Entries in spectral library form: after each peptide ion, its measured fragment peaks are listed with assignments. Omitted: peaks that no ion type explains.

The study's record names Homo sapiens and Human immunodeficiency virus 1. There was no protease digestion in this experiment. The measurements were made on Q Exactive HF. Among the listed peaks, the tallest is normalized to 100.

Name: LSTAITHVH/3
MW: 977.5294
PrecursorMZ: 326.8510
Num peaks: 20
72.081 3 imm V
74.060 7 imm T
86.096 100 imm L/I
110.071 7 imm H
156.077 13 y1
173.128 8 a2
201.123 3 b2
237.135 4 y2-H2O
242.114 11 internal-STA-H2O
255.145 8 y2
260.124 3 internal-STA
303.672 2 y5++
338.182 9 internal-THV
352.198 3 internal-ITH
392.204 5 y3
423.234 2 internal-AITH
451.266 4 internal-ITHV
493.251 17 y4
606.336 10 y5
677.372 11 y6
Probability: 0.99

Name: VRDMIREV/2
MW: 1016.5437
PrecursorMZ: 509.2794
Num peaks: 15
72.081 3 imm V
86.097 2 imm L/I
229.118 1 y2-H2O
239.150 2 b2-NH3
256.177 1 b2
371.204 1 b3
615.329 1 b5
647.354 2 y5
754.403 1 b6-NH3
762.381 2 y6
771.429 3 b6
883.446 1 b7-NH3
901.456 2 y7-NH3
918.482 30 y7
1017.550 100 precursor
Probability: 0.99

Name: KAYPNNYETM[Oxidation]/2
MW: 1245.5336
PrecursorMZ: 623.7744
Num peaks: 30
101.107 6 a1
102.055 5 imm E
136.075 17 imm Y
166.053 93 y1
200.139 11 b2
203.102 11 y2-CH4SO
212.103 5 internal-PN
249.090 17 y2-H2O
267.100 100 y2
326.145 8 internal-PNN
335.207 4 a3
345.192 26 b3-H2O
346.176 7 b3-NH3
363.202 38 b3
378.132 10 y3-H2O
489.208 11 internal-YPNN
541.194 3 y4-H2O
559.206 3 y4
574.298 4 b5
618.250 12 internal-PNNYE
671.313 6 b6-NH3
688.339 12 b6
851.401 9 b7
866.333 7 y7-H2O
884.343 8 y7
963.420 7 b8-NH3
980.444 21 b8
1029.388 5 y8-H2O
1063.479 3 b9-H2O
1081.492 12 b9
Probability: 0.99